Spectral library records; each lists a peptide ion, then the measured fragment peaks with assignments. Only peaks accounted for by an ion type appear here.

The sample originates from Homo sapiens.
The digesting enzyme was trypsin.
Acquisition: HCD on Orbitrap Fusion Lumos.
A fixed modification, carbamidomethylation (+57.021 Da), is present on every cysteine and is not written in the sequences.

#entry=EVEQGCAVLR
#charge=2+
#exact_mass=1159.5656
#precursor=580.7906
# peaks
101.071	14 "immonium Q"
102.055	53 "a1"
133.043	2 "immonium C(cam)"
158.092	5 "y1-NH3"
175.119	38 "y1"
201.123	100 "a2"
211.108	31 "b2-H2O"
229.118	24 "b2"
240.098	29 "int(EQ-H2O)"
258.108	9 "int(EQ)"
271.176	5 "y2-NH3"
288.203	34 "y2"
340.150	11 "b3-H2O"
387.272	19 "y3"
458.309	26 "y4"
525.232	4 "b5-H2O"
618.340	13 "y5"
675.361	71 "y6"
786.393	11 "y7-NH3"
803.421	31 "y7"
914.449	7 "y8-H2O"
915.438	5 "y8-NH3"
932.462	39 "y8"
Match confidence: 99%